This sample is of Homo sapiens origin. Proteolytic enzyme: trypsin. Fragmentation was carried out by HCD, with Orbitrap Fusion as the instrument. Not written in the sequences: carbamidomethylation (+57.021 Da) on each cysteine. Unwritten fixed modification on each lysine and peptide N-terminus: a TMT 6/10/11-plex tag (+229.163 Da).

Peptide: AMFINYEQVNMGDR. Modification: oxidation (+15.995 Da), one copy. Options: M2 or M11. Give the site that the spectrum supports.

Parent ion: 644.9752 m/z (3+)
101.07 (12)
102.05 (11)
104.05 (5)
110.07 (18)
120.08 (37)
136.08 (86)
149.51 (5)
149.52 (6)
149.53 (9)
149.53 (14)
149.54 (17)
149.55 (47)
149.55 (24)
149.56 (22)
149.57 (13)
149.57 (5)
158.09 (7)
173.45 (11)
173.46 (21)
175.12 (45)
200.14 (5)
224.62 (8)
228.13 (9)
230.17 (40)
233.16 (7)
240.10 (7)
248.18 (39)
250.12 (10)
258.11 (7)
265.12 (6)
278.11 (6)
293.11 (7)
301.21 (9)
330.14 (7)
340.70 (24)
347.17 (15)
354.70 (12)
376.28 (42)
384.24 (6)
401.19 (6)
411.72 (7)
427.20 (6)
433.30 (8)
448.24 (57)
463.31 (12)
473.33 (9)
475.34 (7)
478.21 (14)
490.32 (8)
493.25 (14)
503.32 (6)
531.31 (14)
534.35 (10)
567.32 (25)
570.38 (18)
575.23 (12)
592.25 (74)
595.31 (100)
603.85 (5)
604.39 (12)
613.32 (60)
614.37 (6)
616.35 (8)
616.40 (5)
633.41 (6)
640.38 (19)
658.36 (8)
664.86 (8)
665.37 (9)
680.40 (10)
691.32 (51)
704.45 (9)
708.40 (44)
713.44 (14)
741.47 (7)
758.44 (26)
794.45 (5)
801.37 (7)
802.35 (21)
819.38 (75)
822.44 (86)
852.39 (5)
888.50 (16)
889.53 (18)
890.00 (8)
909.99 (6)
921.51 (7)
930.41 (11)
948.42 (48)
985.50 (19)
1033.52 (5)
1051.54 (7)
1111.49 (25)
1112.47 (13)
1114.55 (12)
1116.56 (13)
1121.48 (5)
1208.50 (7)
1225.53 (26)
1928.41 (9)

It sits on M2: AM[Oxidation]FINYEQVNMGDR. The fragment evidence, b3 at 595.31, y7 at 819.38 and b5 at 822.44, agrees with M2 but not with M11.

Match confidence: 0.99
What each peak is: 101.07: Q immonium | 102.05: E immonium | 104.05: M immonium | 120.08: F immonium | 136.08: Y immonium | 158.09: y1-NH3 | 175.12: y1 | 200.14: int(IN-CO) | 228.13: int(IN) | 230.17: whole tag | 240.10: int(EQ-H2O) | 250.12: int(NY-CO) | 258.11: int(EQ) | 265.12: int(YE-CO) | 278.11: int(NY) | 293.11: int(YE) | 301.21: b1 | 330.14: y3-NH3 | 347.17: y3 | 384.24: b2-CH4SO | 401.19: y7-H2O(2+) | 448.24: b2 | 478.21: y4 | 531.31: b3-CH4SO | 567.32: a3 | 575.23: y5-NH3 | 592.25: y5 | 595.31: b3 | 680.40: a4 | 691.32: y6 | 708.40: b4 | 758.44: b5-CH4SO | 794.45: a5 | 801.37: y7-H2O | 802.35: y7-NH3 | 819.38: y7 | 822.44: b5 | 921.51: b6-CH4SO | 930.41: y8-H2O | 948.42: y8 | 985.50: b6 | 1111.49: y9 | 1114.55: b7 | 1208.50: y10-NH3 | 1225.53: y10